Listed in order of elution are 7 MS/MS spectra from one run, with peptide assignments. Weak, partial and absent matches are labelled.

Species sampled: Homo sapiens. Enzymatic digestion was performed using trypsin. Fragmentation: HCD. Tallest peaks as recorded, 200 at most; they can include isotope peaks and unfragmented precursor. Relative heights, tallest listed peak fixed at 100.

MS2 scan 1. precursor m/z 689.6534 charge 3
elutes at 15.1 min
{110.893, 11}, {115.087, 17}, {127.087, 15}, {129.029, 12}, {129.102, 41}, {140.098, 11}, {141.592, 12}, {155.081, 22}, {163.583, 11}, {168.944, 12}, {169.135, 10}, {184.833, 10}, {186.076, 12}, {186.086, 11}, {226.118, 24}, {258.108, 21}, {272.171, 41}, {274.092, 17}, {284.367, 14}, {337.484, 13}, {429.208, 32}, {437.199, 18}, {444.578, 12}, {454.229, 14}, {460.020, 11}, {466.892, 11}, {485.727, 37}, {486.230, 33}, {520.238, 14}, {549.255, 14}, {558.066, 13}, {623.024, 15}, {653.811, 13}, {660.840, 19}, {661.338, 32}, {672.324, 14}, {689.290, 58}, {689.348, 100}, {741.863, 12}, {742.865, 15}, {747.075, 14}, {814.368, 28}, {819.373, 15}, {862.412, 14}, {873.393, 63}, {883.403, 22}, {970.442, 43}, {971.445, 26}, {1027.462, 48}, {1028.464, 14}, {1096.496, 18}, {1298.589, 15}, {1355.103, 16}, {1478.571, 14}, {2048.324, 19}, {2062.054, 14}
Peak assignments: -
Candidate sequences: unassigned

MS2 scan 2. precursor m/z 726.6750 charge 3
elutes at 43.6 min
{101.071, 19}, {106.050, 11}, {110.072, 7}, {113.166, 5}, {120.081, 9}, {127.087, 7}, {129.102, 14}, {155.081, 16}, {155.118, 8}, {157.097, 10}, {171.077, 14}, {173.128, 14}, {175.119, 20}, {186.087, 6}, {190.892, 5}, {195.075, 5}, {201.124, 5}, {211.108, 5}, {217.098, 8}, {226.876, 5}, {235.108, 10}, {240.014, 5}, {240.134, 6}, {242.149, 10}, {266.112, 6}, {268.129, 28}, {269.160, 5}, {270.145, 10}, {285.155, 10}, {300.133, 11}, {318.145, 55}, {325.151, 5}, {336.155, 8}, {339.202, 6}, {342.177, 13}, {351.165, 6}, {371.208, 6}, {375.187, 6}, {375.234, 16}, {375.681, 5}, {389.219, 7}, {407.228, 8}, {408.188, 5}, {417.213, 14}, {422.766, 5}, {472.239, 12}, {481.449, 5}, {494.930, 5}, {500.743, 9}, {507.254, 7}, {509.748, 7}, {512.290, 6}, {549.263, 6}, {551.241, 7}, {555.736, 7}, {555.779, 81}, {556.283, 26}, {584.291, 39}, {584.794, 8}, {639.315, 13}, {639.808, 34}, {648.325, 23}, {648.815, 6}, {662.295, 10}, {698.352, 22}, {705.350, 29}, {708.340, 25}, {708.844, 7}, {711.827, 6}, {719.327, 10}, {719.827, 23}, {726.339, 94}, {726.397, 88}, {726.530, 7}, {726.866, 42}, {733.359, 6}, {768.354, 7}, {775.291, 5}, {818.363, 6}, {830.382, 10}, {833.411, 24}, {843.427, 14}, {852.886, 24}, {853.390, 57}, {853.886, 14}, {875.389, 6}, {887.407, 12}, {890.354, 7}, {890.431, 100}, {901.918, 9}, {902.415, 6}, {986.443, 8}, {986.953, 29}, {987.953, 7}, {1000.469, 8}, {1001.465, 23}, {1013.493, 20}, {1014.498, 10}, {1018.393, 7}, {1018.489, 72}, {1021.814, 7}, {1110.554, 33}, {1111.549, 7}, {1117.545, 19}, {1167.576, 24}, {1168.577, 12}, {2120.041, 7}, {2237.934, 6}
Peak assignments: -
Candidate sequences: no reliable match

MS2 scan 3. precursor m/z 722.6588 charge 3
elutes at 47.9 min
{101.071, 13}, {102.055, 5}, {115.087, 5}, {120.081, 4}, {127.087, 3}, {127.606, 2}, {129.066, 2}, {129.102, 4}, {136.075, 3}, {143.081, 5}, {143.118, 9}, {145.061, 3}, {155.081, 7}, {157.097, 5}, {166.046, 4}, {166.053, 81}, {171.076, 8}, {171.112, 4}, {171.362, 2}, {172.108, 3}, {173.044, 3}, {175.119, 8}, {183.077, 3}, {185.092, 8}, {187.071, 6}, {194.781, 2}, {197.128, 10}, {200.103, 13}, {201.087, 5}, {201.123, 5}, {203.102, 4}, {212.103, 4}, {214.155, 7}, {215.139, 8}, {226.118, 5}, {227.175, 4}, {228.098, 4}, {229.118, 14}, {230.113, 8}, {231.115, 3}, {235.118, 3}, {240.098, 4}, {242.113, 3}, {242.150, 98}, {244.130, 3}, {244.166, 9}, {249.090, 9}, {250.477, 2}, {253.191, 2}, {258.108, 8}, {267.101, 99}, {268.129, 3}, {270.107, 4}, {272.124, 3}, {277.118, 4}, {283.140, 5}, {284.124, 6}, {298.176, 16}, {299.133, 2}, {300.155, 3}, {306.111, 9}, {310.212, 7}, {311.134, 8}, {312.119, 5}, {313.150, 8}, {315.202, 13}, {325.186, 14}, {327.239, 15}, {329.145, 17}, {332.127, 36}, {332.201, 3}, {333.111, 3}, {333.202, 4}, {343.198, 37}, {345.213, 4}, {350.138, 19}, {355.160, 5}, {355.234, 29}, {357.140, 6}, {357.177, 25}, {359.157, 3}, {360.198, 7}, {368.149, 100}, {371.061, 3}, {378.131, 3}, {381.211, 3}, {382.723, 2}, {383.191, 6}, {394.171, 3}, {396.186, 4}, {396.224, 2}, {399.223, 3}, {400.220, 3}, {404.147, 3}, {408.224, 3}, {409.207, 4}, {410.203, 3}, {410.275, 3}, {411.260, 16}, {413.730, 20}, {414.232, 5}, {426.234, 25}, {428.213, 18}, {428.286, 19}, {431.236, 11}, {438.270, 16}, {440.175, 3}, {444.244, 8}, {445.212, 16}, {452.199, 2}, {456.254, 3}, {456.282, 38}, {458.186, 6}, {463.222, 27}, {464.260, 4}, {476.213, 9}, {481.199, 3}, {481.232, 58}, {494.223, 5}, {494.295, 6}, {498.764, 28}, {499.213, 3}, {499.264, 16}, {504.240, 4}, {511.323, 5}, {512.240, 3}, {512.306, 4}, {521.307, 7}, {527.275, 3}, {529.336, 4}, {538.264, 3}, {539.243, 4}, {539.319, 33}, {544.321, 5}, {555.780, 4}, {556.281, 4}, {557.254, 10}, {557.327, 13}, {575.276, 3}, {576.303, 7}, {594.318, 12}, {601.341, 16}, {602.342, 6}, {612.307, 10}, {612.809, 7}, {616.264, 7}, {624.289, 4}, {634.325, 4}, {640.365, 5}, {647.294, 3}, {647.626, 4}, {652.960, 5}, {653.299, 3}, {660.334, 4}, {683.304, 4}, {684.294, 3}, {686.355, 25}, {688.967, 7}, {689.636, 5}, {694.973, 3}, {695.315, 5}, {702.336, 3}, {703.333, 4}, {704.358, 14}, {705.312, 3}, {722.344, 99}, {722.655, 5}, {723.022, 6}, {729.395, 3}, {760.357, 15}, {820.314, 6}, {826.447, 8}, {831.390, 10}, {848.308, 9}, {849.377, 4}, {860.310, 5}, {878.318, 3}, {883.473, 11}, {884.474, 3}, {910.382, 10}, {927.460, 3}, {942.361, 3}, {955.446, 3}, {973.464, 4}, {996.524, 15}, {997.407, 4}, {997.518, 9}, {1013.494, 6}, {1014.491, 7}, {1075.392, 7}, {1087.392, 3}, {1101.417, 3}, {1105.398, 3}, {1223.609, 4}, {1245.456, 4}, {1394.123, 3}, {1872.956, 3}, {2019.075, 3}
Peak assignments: 175.12 (y1 +R); 504.24 (y4 +EEA); 575.28 (y5 +A); 703.33 (y7 +GA); 760.36 (y8 +G); 831.39 (y9 +A); 973.46 (y11 +AA); 155.08 (b2 +GP); 212.10 (b3 +G); 283.14 (b4 +A); 684.29 (b8); 910.38 (b10 +PE); 127.09 (a2); 722.66 (parent+++); 101.07 (imm(Q)); 102.06 (imm(E))
Candidate sequences:
  GPGASGEQPEPGEAAAGGAAEEAR, low, 40%

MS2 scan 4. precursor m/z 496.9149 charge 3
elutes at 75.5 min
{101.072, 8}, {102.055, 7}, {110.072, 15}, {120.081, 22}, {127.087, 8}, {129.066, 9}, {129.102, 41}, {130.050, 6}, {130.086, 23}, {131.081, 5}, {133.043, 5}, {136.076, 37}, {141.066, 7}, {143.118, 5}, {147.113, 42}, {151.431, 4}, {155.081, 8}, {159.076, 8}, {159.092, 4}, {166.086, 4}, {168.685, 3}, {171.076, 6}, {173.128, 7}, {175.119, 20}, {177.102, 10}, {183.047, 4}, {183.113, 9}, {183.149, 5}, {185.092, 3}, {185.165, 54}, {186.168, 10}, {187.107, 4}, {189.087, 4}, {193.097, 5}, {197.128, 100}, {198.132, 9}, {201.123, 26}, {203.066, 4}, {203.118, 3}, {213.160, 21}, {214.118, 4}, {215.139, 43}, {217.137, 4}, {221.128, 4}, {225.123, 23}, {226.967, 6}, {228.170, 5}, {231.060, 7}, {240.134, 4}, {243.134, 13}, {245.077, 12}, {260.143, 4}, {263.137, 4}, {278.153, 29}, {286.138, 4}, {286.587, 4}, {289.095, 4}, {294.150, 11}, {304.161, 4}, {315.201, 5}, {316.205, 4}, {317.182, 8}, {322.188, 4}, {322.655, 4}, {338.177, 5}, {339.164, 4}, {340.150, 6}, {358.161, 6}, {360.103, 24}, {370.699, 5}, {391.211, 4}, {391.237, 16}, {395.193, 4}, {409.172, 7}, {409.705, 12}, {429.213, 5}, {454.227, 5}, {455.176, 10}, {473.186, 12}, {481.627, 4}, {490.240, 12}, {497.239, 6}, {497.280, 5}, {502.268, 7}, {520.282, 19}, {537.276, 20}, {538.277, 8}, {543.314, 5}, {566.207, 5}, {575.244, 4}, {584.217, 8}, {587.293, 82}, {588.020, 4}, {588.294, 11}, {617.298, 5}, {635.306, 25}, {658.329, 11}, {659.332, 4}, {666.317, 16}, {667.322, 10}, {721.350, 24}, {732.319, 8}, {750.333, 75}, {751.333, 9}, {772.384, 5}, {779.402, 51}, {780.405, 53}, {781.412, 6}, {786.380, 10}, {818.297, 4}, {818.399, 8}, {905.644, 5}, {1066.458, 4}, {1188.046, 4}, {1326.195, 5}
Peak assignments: 175.12 (y1 +R); 304.16 (y2 +E); 490.24 (y3 +W); 587.29 (y4 +P); 294.15 (y4++); 658.33 (y5 +A); 786.38 (y6 +Q); 228.17 (b2 +VK); 543.31 (b5 +DLS); 315.20 (a3); 101.07 (imm(Q)); 102.06 (imm(E)); 133.04 (imm(C(cam))); 159.09 (imm(W)); 588.29 (y4 isotope); 659.33 (y5 isotope)
Candidate sequences:
  VKDLSC[Carbamidomethyl]QAPWER, fairly high, 90%
Modifications: carbamidomethylation on C6; Matched intensity: 14%; Organism: Homo sapiens
Probable co-eluting peptide: ELDDELMK, charge 2, m/z 496.73; its peaks: 147.11 (y1); 243.13 (b2); 278.15 (y2); 358.16 (b3); 391.24 (y3); 473.19 (b4); 520.28 (y4); 635.31 (y5); 750.33 (y6)

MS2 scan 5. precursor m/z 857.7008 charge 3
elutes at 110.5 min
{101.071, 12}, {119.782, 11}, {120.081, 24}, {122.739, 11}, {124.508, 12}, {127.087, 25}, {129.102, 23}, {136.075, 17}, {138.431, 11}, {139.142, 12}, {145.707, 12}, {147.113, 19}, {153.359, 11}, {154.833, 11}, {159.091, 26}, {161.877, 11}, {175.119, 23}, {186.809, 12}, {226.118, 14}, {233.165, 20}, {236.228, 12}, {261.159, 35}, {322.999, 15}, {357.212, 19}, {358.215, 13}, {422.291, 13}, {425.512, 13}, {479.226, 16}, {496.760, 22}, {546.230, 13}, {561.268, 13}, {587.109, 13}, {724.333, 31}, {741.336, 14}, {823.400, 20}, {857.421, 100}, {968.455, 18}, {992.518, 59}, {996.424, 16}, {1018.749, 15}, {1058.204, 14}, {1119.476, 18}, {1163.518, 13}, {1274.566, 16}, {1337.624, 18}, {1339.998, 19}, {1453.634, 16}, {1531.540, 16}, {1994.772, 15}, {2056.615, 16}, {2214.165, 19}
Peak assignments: -
Candidate sequences: none found

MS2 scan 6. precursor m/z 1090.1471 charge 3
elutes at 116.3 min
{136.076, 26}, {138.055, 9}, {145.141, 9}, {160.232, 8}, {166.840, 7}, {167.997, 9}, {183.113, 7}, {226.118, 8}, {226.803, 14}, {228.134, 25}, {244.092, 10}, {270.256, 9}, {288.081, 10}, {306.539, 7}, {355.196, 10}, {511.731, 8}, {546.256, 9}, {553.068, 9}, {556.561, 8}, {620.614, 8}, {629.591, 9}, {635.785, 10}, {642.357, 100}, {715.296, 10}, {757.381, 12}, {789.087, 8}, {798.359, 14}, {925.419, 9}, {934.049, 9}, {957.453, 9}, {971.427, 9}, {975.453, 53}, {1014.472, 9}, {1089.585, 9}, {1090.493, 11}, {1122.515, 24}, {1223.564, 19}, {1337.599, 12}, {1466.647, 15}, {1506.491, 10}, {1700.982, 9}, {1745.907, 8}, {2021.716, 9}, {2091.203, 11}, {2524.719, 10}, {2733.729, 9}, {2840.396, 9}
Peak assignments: 642.36 (y5); 757.38 (y6 +D); 975.45 (y8 +SM); 1122.52 (y9 +F); 1223.56 (y10 +T); 1337.60 (y11 +N); 1466.65 (y12 +E); 228.13 (b3 +AGV); 957.45 (y8-H2O); 971.43 (b9-NH3); 226.12 (internal-PQ); 244.09 (internal-DQ); 355.20 (internal-PEK); 136.08 (imm(Y))
Candidate sequences:
  AGVYPEKDQAENEDGAQENTFSMDPQLER, fairly high, 90%
Modifications: none; Matched intensity: 52%; Organism: Homo sapiens

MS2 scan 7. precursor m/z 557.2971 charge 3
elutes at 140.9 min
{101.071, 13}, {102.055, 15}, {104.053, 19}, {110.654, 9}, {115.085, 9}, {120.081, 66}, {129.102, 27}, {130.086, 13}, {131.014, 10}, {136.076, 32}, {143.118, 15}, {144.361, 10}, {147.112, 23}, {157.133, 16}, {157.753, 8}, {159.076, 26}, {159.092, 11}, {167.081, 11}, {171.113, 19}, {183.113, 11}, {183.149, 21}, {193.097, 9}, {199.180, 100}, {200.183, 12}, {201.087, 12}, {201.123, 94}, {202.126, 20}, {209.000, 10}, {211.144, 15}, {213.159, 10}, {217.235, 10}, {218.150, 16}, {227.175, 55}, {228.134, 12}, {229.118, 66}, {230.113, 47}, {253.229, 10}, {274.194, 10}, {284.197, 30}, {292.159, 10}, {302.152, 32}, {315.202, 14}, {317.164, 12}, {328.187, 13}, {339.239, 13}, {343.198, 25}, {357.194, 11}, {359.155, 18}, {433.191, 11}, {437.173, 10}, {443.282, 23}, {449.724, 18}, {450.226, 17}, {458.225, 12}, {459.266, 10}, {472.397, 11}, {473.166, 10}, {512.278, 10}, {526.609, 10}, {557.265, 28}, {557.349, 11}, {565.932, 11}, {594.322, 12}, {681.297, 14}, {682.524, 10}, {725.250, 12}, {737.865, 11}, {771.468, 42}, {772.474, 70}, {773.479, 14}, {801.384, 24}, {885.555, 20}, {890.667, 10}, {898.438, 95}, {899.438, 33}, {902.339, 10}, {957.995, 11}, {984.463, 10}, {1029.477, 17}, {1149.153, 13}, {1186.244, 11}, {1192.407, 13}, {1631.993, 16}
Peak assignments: 147.11 (y1 +K); 218.15 (y2 +A); 801.38 (y7); 898.44 (y8 +P); 449.72 (y8++); 1029.48 (y9 +M); 227.18 (b2 +LI); 129.10 (y1-H2O); 130.09 (y1-NH3); 201.12 (y2-NH3); 199.18 (a2); 284.20 (internal-ILG); 302.15 (internal-GLM); 433.19 (internal-GLMM); 681.30 (internal-PPAHYD); 104.05 (imm(M)); 136.08 (imm(Y)); 200.18 (a2 isotope); 202.13 (y2-NH3 isotope); 450.23 (y8++ isotope); 899.44 (y8 isotope)
Candidate sequences:
  LILGLMMPPAHYDAK, fairly high, 90%
Modifications: none; Matched intensity: 41%; Organism: Homo sapiens